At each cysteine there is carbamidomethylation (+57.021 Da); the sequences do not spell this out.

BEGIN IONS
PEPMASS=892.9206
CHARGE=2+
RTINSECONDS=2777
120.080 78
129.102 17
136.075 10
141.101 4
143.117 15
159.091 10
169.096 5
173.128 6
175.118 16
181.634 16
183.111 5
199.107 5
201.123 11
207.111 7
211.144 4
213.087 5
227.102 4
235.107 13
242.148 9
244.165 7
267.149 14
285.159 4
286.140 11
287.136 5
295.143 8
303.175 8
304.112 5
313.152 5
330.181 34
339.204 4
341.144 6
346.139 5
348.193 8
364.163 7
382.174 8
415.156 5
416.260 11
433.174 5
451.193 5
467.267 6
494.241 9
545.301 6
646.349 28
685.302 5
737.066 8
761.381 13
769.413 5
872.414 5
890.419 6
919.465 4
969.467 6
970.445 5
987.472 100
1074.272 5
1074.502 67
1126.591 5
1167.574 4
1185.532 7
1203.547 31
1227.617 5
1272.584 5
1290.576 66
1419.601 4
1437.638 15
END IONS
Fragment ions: 120.080: imm. F | 173.128: a_2 | 175.118: y_1 | 183.111: b_2-18 | 199.107: int PE-28 | 201.123: b_2 | 207.111: int SF-28 | 227.102: int PE | 235.107: int SF | 242.148: int LQ | 267.149: int FF-28 | 295.143: int FF | 303.175: y_2 | 304.112: int SES | 330.181: b_3-18 | 348.193: b_3 | 364.163: int SFF-18 | 382.174: int SFF | 416.260: y_3 | 494.241: y_8^2 | 545.301: y_4 | 646.349: y_5 | 685.302: int PEDTEL | 761.381: y_6 | 872.414: y_7-18 | 890.419: y_7 | 969.467: y_8-18 | 970.445: y_8-17 | 987.472: y_8 | 1074.502: y_9 | 1185.532: y_10-18 | 1203.547: y_10 | 1290.576: y_11 | 1437.638: y_12
Likeliest peptide: LSFFSESPEDTELQR [0.99]
Modified residues: none | Chemical formula: C78H117N19O29 | Theoretical neutral mass: 1783.8265 Da | Cleavages seen: 13 of 14 | Protein: Rhotekin (Rtkn, Q8C6B2) | Neutral mass: 1783.827 Da | Order not shown by the fragments: L1-S2

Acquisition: The sample comes from Mus musculus. Proteolysis: trypsin. These are HCD spectra acquired on Orbitrap Eclipse.